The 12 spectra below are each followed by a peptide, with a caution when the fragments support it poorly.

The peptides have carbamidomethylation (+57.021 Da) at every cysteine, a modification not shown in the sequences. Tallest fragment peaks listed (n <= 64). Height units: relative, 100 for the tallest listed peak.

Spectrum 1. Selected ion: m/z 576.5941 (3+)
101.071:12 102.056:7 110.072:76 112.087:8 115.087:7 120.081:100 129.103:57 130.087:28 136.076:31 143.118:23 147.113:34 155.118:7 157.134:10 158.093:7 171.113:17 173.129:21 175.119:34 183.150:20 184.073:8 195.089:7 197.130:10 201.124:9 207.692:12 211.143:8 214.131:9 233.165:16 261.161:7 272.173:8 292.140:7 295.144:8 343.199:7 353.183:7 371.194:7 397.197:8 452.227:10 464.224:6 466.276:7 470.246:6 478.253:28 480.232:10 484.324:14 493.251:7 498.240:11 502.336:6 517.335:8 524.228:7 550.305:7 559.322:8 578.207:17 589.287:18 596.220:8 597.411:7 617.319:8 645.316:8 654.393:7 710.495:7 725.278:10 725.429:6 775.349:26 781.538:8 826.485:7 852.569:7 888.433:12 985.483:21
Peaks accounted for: y1 +R 175.119; y3 +NY 452.227; y4 +H 589.287; y4++ 295.144; y6 +GE 775.349; y7 +L 888.433; y8 +P 985.483; y8++ 493.251; b2 +RG 214.131; b5 +S(+79.97)NT 596.220; y1-NH3 158.093; b4-H3PO4 397.197; b5-H3PO4 498.240; b5-H2O 578.207; b6-H3PO4 645.316; b6-H2O 725.278; int LG-CO 143.118; int LG 171.113; int PL-CO 183.150; int PL 211.143; imm. E 102.056; imm. H 110.072; imm. R-NH3 112.087; imm. F 120.081; imm. Y 136.076
Top hit: RGS(+79.97)NTFPLGEHNYR
Conf.: 0.98
Precursor error: +1.6 ppm

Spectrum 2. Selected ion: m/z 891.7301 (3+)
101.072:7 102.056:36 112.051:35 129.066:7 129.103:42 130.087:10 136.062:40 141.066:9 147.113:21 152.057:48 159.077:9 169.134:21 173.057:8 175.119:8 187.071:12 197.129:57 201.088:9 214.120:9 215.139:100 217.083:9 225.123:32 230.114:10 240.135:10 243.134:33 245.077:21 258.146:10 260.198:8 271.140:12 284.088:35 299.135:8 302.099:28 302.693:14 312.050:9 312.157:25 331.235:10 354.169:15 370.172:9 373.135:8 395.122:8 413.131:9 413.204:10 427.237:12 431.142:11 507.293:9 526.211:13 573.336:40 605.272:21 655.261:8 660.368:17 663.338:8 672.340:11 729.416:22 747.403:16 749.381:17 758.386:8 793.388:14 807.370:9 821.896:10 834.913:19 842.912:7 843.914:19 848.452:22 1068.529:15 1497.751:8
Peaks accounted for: y1 +K 147.113; y5 573.336; y6 +S 660.368; y7 +S 747.403; y8 +T 848.452; y15++ 807.370; b2 +EL 243.134; y1-H2O 129.103; y1-NH3 130.087; y15-H3PO4++ 758.386; b2-H2O 225.123; b3-H2O 354.169; b5-H2O 526.211; b6-H2O 655.261; a1 102.056; a2 215.139; int AGT 230.114; int EGD-H2O 284.088; int PSN 299.135; int EGD 302.099; int PVD 312.157; int GDEA 373.135; int TPVD 413.204; int EGDE 431.142
Top hit: ELEGDEAGTGTPVDTSS(+79.97)VTSSPSNKK
Conf.: 0.35
Alternative assignments: ELEGDEAGTGTPVDTS(+79.97)SVTSSPSNKK (confidence 0.30); ELEGDEAGTGTPVDT(+79.97)SSVTSSPSNKK (confidence 0.25)
The site of the modification is ambiguous.

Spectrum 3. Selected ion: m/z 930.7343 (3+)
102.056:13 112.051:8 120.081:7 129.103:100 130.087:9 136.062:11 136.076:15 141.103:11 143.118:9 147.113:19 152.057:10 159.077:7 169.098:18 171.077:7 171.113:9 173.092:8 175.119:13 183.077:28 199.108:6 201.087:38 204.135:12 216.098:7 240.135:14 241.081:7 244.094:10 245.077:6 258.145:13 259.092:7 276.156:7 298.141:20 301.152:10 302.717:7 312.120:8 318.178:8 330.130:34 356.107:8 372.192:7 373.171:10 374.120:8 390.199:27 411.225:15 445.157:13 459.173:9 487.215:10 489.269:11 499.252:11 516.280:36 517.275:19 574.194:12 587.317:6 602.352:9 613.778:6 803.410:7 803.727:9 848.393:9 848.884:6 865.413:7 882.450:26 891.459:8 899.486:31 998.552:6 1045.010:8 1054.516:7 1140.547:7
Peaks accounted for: y1 +K 147.113; y2 +E 276.156; y3 +N 390.199; y4 +V 489.269; y5 +L 602.352; y8 +PAE 899.486; y9 +V 998.552; b4 372.192; b5 +D 487.215; y1-H2O 129.103; y1-NH3 130.087; y2-H2O 258.145; y3-NH3 373.171; y8-NH3 882.450; b3-NH3 298.141; b13-H3PO4++ 613.778; a2 159.077; int SAG 216.098; int KGD 301.152; int PAEL 411.225; imm. E 102.056
Top hit: GEKGDSSAGS(+79.97)RPDSAT(+79.97)EVPAELVNEK
Conf.: 0.15
Alternative assignments: GEKGDSS(+79.97)AGSRPDSAT(+79.97)EVPAELVNEK (confidence 0.15); GEKGDS(+79.97)SAGSRPDSAT(+79.97)EVPAELVNEK (confidence 0.15); GEKGDSSAGS(+79.97)RPDS(+79.97)ATEVPAELVNEK (confidence 0.10); other (confidence 0.45)
The site of the modification is ambiguous.

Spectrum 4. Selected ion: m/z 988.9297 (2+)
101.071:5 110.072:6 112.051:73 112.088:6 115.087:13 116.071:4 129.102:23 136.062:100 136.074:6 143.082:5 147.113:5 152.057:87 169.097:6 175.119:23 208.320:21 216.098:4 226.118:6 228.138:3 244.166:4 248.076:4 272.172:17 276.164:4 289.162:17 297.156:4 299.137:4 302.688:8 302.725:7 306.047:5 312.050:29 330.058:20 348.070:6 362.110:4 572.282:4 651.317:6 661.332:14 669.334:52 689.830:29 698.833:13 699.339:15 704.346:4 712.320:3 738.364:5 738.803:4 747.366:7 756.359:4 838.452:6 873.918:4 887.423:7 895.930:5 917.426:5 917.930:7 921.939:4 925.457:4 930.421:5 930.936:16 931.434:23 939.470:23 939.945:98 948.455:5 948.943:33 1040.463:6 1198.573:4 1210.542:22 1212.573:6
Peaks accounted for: y1 +R 175.119; y3 +GG 289.162; y6 +PGE 572.282; y7 +P 669.334; b2 +LN 228.138; y7-H2O 651.317; y8-H3PO4 738.364; y13-H3PO4++ 689.830; b3-H2O 297.156; b11-H3PO4 1210.542; precursor-H3PO4++ 939.945; int S(+79.97)PP 362.110; imm. R-NH3 112.088; imm. Y 136.074
Top hit: LNSADYGYTRS(+79.97)PPGEGGR
Conf.: 0.80
Alternative assignments: other (confidence 0.20)

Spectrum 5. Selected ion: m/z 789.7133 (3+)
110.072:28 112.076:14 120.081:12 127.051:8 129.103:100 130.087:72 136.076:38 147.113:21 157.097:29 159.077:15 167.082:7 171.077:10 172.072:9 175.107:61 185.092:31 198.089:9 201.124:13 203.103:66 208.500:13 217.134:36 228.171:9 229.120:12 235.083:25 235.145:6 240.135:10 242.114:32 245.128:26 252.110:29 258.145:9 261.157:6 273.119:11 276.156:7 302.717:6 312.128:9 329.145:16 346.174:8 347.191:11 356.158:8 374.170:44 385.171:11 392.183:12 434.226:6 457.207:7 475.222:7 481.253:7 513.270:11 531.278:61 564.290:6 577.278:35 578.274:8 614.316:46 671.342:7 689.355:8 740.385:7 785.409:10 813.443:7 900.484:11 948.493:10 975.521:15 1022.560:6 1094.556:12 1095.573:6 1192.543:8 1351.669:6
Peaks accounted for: y1 +K 147.113; y2 +E 276.156; y3 +A 347.191; y4 +S 434.226; y5 +P 531.278; y11 1192.543; b2 +TT 203.103; b4 +GN 374.170; y1-H2O 129.103; y1-NH3 130.087; y2-H2O 258.145; y5-H2O 513.270; y6-H3PO4 614.316; y8-H3PO4 813.443; y9-H3PO4 900.484; y11-H3PO4 1094.556; y18-H3PO4++ 948.493; b2-H2O 185.092; b3-H2O 242.114; b4-H2O 356.158; b13-H2O 1351.669; a2 175.107; a4 346.174; int TG 159.077; int GN 172.072; int PF-CO 217.134; int PF 245.128; int TGN 273.119; int PSAE 385.171; int PFET 475.222; int PFETTL 689.355; imm. H 110.072; imm. F 120.081
Top hit: TTGNPFETTLIGHSAKT(+79.97)PSAEK
Conf.: 0.98
Precursor error: +1.1 ppm

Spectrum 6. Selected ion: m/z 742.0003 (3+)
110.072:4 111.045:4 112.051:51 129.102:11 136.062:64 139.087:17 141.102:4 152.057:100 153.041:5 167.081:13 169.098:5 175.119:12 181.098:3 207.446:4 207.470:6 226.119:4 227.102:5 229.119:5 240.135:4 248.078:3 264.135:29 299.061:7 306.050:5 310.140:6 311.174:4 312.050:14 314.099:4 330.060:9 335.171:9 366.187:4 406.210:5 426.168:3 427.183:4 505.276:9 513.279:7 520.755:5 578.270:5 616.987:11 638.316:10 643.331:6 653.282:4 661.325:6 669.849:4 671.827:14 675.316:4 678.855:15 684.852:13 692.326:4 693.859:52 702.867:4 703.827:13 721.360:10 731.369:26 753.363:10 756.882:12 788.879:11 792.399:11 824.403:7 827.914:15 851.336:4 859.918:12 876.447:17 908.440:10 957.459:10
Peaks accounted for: y1 +R 175.119; y5 513.279; y14++ 675.316; y15++ +G 703.827; y16++ +V 753.363; y17++ +A 788.879; y18++ +A 824.403; y19++ +A 859.918; y20++ +P 908.440; y21+++ +P 638.316; y15-CH4SO++ 671.827; y16-CH4SO++ 721.360; y17-CH4SO++ 756.882; y18-CH4SO++ 792.399; y19-CH4SO++ 827.914; y20-CH4SO++ 876.447
Top hit: GSS(+79.97)PPAAAVGGSSAM(+15.99)GSSRPPSGR
Conf.: 0.65
Alternative assignments: GS(+79.97)SPPAAAVGGSSAM(+15.99)GSSRPPSGR (confidence 0.25)
The site of the modification is ambiguous.

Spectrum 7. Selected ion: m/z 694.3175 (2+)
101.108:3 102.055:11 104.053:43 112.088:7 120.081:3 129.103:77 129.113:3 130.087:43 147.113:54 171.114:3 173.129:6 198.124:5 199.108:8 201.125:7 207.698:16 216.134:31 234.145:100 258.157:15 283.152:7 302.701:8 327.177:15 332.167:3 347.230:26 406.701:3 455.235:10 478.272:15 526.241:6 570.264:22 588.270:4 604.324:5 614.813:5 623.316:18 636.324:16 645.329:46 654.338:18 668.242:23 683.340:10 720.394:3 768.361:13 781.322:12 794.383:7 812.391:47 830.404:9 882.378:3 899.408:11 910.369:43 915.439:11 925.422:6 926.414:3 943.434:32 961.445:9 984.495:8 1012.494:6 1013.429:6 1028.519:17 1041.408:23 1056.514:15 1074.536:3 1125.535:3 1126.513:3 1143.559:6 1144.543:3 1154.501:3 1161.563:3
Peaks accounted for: y1 +K 147.113; y2 +S 234.145; y3 +L 347.230; y4 +M 478.272; y6 +LE 720.394; b2 +RT 258.157; b5 +S(+79.97)QD 668.242; b6 +L 781.322; b7 +E 910.369; b8 +M 1041.408; b9 +L 1154.501; y1-H2O 129.103; y1-NH3 130.087; y2-H2O 216.134; b3-H3PO4 327.177; b4-H3PO4 455.235; b5-H3PO4 570.264; b6-H3PO4 683.340; b7-H3PO4 812.391; b7-H3PO4++ 406.701; b8-H3PO4 943.434; b9-H3PO4 1056.514; b10-H3PO4 1143.559; a1 129.113; a7 882.378; precursor-H3PO4++ 645.329; int LS-CO 173.129; int LS 201.125; int MLS 332.167; imm. K 101.108; imm. E 102.055; imm. M 104.053; imm. R-NH3 112.088
Top hit: RTS(+79.97)QDLEMLSK
Conf.: 0.95
Precursor error: -0.7 ppm

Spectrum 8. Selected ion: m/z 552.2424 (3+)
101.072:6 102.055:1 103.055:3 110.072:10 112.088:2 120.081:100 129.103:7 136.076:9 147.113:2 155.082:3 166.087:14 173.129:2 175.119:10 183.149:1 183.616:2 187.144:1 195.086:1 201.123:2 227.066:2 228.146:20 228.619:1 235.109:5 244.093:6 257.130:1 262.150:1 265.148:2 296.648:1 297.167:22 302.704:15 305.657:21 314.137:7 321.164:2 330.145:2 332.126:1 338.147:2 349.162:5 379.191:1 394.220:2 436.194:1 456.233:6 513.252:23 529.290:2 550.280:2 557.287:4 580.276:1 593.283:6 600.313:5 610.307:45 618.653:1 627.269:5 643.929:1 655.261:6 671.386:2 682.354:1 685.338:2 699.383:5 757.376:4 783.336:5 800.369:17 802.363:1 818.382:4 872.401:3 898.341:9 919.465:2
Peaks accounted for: y1 +R 175.119; y2 +S 262.150; y4 +GH 456.233; y4++ 228.619; y5 +G 513.252; y5++ 257.130; y6 +P 610.307; y6++ 305.657; y7 +F 757.376; y7++ 379.191; y8 +D 872.401; b2 +RA 228.146; b5 +S(+79.97)PY 655.261; b7 +QD 898.341; y6-NH3 593.283; y6-H2O++ 296.648; b3-H3PO4 297.167; b4-H3PO4 394.220; b5-H3PO4 557.287; b6-H3PO4 685.338; b7-H3PO4 800.369; a5 627.269; int PG 155.082; int GH 195.086; int QD 244.093; int PGGH 349.162; int PGGHS 436.194; imm. Q 101.072; imm. H 110.072; imm. R-NH3 112.088; imm. F 120.081; imm. Y 136.076
Top hit: RAS(+79.97)PYQDFPGGHSR
Conf.: 0.99
Precursor error: +0.3 ppm

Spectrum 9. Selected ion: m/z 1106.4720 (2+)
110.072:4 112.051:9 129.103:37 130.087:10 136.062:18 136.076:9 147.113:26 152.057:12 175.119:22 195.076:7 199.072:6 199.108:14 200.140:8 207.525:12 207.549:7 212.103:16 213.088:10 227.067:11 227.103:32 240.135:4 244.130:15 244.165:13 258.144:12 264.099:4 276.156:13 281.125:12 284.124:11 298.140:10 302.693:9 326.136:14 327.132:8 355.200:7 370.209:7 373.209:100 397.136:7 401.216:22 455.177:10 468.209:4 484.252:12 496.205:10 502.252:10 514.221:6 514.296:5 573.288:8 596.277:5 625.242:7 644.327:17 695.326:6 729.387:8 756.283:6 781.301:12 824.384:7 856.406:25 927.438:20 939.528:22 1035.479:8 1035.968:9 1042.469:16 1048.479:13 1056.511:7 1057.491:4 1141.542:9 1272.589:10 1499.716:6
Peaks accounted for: y1 +K 147.113; y2 +E 276.156; y3 +P 373.209; y4 +E 502.252; y5 +A 573.288; y6 +A 644.327; y8 +PD 856.406; y9 +A 927.438; y10 +D 1042.469; y11 +V 1141.542; y12 +M 1272.589; b2 +KA 200.140; y1-H2O 129.103; y1-NH3 130.087; y2-H2O 258.144; y3-H2O 355.200; b4-H3PO4 370.209; precursor-H3PO4++ 1057.491; int DAP 284.124; int AEP 298.140
Top hit: KATS(+79.97)EDVEMVDAPDAAEPEK
Conf.: 0.75
Alternative assignments: KAT(+79.97)SEDVEMVDAPDAAEPEK (confidence 0.25)
The site of the modification is ambiguous.

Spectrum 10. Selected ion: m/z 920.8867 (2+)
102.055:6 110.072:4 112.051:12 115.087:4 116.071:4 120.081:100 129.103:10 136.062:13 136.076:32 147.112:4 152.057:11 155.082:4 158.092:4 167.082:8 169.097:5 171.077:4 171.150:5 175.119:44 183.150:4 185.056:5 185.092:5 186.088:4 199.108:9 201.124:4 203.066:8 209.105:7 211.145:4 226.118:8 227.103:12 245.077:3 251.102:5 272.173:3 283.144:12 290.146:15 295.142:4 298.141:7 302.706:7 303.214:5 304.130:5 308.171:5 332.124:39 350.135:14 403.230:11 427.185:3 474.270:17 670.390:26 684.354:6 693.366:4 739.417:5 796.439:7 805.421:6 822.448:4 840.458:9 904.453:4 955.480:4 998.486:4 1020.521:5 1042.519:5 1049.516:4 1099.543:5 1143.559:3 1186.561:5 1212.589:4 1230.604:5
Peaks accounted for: y1 +R 175.119; y2 +D 290.146; y3 +I 403.230; y4 +A 474.270; y6 +PV 670.390; b2 +DS 203.066; b3 +F 350.135; y1-NH3 158.092; y7-H3PO4 739.417; y8-H3PO4 840.458; y9-H3PO4 955.480; y10-H3PO4 1042.519; y11-H3PO4 1143.559; y12-H3PO4 1230.604; b2-H2O 185.056; b3-H2O 332.124; int YS 251.102; imm. F 120.081; imm. Y 136.076
Top hit: DSFYSTSDTS(+79.97)PVAIDR
Conf.: 0.95
Precursor error: +1.3 ppm

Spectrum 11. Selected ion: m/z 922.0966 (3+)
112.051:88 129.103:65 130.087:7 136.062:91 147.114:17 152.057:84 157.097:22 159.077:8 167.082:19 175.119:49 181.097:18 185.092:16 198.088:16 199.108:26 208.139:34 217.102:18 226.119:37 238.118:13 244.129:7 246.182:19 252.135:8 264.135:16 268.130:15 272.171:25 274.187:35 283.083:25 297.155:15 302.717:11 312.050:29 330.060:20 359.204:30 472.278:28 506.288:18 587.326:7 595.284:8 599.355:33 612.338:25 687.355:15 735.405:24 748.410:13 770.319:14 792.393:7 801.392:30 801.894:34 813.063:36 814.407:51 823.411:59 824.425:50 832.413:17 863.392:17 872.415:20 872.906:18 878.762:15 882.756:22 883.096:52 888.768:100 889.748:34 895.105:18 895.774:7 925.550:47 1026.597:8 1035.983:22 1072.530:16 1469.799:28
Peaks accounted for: y1 +R 175.119; y2 +V 274.187; y5 +PVE 599.355; y8 +PTK 925.550; y9 +T 1026.597; y14 1469.799; y14++ 735.405; b2-CH4SO 181.097; b8-H3PO4 770.319; a2 217.102
Top hit: M(+15.99)PPSQSGS(+79.97)PGSSVPTSSATPTKPVEVR
Conf.: 0.40
Alternative assignments: M(+15.99)PPSQS(+79.97)GSPGSSVPTSSATPTKPVEVR (confidence 0.20); M(+15.99)PPS(+79.97)QSGSPGSSVPTSSATPTKPVEVR (confidence 0.10); M(+15.99)PPSQSGSPGSS(+79.97)VPTSSATPTKPVEVR (confidence 0.10); other (confidence 0.20)
The site of the modification is ambiguous.

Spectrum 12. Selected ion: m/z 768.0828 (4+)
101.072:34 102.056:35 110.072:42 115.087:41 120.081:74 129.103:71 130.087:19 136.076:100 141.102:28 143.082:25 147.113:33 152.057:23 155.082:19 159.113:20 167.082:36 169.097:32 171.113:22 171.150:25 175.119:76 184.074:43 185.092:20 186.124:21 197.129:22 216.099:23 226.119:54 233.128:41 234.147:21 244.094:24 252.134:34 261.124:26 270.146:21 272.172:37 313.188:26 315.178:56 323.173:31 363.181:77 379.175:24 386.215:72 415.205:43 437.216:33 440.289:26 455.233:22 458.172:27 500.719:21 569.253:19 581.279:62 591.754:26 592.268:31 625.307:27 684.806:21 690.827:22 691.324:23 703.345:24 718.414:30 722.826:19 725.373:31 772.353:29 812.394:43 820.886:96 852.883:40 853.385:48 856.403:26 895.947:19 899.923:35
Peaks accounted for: y1 +R 175.119; y3 +GM 363.181; y8 856.403; y14++ 722.826; y16++ +PY 852.883; b5 415.205; y14-CH4SO++ 690.827; y16-CH4SO++ 820.886; b3-H2O 184.074; b7-H3PO4 581.279; imm. Y 136.076; y14-CH4SO++ M+1 691.324; y16++ M+1 853.385
Top hit: GGSGRPS(+79.97)PPNGYSAPYM(+15.99)NGGGRPSPPDGMR
Conf.: 0.50
Alternative assignments: GGSGRPSPPNGY(+79.97)SAPYM(+15.99)NGGGRPSPPDGMR (confidence 0.05); other (confidence 0.45)
The site of the modification is ambiguous.

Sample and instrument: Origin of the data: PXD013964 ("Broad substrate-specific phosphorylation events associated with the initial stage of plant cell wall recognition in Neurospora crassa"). The sample was sourced from Neurospora crassa. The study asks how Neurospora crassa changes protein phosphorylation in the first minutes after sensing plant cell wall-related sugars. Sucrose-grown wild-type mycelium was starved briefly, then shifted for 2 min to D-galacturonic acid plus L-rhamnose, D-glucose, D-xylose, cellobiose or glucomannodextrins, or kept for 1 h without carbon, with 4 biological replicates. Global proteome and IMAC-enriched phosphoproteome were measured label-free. Cleavage enzyme: trypsin. Acquisition instrument: Q Exactive.